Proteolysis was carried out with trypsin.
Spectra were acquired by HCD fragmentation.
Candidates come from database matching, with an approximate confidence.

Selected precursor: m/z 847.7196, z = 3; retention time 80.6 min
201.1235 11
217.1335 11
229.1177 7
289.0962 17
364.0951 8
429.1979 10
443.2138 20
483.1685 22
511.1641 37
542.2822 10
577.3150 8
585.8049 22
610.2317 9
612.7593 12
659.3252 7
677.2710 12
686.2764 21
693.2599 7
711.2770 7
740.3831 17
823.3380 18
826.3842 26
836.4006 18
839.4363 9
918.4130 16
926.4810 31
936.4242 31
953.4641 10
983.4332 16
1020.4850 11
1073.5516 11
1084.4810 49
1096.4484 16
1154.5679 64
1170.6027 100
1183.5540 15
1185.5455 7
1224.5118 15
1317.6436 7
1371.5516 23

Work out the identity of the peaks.
201.1235 (a2), 229.1177 (b2), 289.0962 (int(C[Carbamidomethyl]Q)), 577.3150 (y5), 585.8049 (y10^2), 612.7593 (b9^2), 659.3252 (y11^2), 677.2710 (b10-18^2), 686.2764 (b10^2), 740.3831 (y6), 823.3380 (b6), 826.3842 (prec-64^3), 918.4130 (b7-18), 926.4810 (y8), 936.4242 (b7), 1073.5516 (y9), 1096.4484 (b8), 1170.6027 (y10), 1224.5118 (b9), 1317.6436 (y11), 1371.5516 (b10)

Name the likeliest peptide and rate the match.
EVYRC[Carbamidomethyl]DIC[Carbamidomethyl]QM[Oxidation]PFSVYSTLEK, probability 99%

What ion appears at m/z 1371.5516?
The peak at m/z 1371.5516 is assigned to b10, which represents the first 10 residues (EVYRCDICQM), charge 1+.

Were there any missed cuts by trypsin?
1, on the C-terminal side of R4.

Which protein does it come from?
B-cell lymphoma/leukemia 11B (BCL11B, Q9C0K0), residues 852 to 871.

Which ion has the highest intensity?
The signal at m/z 1170.6027 is annotated y10: the last 10 residues (PFSVYSTLEK), charge 1+.